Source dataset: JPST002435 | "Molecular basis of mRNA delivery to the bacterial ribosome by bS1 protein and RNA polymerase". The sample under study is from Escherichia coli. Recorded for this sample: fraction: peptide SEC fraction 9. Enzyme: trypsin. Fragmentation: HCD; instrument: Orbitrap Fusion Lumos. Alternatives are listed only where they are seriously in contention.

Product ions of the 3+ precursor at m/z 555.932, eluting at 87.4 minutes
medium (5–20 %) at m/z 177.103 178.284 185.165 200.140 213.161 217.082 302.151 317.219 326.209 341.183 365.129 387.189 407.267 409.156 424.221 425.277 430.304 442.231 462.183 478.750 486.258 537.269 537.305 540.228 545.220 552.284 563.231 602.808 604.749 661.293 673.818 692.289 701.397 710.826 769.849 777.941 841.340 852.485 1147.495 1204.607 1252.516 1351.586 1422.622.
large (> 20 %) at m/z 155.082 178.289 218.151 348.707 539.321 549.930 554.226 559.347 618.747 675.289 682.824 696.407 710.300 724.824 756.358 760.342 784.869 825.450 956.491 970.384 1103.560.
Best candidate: PGFC[Carbamidomethyl]TFMEHELVAK
Match confidence: 99%
Modifications: carbamidomethylation on C4; Chemical formula: C75H112N18O21S2; Explained intensity: 76%; Backbone bonds with an ion: 13 of 13; Protein match: Sulfur carrier protein TusA (tusA, P0A892); Location: 53-66; Organism: Escherichia coli; Observed mass: 1664.774 Da; Residues the ladder does not order: none
Matched peaks: 618.747: b(10)^2+, 784.869: y(13)^2+, 675.289: b(11)^2+, 756.358: y(12)^2+, 696.407: y(6), 682.824: y(11)^2+, 218.151: y(2), 825.450: y(7), 155.082: b(2), 956.491: y(8), 970.384: b(8), 1103.560: y(9), 559.347: y(5), 348.707: y(6)^2+, 724.824: b(12)^2+, 549.930: parent-H2O^3+, 760.342: b(13)^2+, 710.300: b(6), 554.226: b(9)^2+, 602.808: y(10)^2+, 563.231: b(5), 1204.607: y(10), 430.304: y(4), 545.220: b(5)-H2O, 317.219: y(3), 365.129: int(GFC[Carbamidomethyl]), 302.151: b(3), 841.340: b(7), 478.750: y(8)^2+, 552.284: y(9)^2+, 409.156: int(FC[Carbamidomethyl]T), 462.183: b(4), 200.140: y(2)-H2O, 692.289: b(6)-H2O, 185.165: int(LV-CO), 673.818: y(11)-H2O^2+, 213.161: int(LV)